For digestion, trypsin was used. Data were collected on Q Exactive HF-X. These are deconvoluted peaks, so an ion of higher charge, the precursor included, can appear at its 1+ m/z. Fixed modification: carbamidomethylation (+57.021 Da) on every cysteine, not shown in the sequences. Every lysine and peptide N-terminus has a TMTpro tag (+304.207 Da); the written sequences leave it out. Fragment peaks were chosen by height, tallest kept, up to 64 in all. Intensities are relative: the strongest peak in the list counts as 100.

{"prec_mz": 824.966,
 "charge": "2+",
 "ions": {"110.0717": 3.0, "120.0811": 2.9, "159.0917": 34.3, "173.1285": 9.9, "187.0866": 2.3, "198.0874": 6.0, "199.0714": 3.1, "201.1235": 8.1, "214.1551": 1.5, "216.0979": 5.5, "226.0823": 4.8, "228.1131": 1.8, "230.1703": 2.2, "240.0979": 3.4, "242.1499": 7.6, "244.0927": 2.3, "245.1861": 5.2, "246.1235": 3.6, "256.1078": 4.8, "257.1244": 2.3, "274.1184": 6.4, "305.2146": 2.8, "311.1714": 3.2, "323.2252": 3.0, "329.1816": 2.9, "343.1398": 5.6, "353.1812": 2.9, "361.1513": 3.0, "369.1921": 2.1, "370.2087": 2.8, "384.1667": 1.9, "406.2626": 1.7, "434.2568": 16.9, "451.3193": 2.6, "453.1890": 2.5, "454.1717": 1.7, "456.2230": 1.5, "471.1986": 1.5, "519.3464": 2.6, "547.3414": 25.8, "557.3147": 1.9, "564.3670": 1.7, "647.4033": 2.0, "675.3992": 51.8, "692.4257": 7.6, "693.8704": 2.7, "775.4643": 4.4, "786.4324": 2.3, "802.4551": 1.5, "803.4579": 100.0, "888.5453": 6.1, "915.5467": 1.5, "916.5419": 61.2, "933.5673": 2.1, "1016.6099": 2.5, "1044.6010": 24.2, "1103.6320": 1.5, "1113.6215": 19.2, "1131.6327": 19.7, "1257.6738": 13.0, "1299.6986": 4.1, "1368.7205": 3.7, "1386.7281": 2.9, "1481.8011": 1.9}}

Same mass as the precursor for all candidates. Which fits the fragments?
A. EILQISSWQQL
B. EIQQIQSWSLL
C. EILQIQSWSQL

B fits best.

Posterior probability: 99%
Fragment ions:
- b4+, 803.4579
- b5+, 916.5419
- b3+, 675.3992
- immonium W, 159.0917
- b2+, 547.3414
- b6+, 1044.6010
- b7+, 1131.6327
- b7-H2O+, 1113.6215
- b1+, 434.2568
- internal-SL-CO, 173.1285
- internal-SL, 201.1235
- internal-IQ, 242.1499
- internal-SW, 274.1184
- a5+, 888.5453
- internal-QS-H2O, 198.0874
- internal-SWS-H2O, 343.1398
- internal-QS, 216.0979
- y2+, 245.1861
- internal-SW-H2O, 256.1078
- a4+, 775.4643
- b8-H2O+, 1299.6986
- internal-SW-CO, 246.1235
- internal-IQS-H2O, 311.1714
- internal-SWS, 361.1513
- internal-IQS, 329.1816
- b9-H2O+, 1386.7281
- internal-IQQ, 370.2087
- tag ion, 305.2146
- a2+, 519.3464
- a6+, 1016.6099
- b4-NH3+, 786.4324
- internal-QQ, 257.1244
- a3+, 647.4033
- a1+, 406.2626
- a7+, 1103.6320
- internal-IQ-CO, 214.1551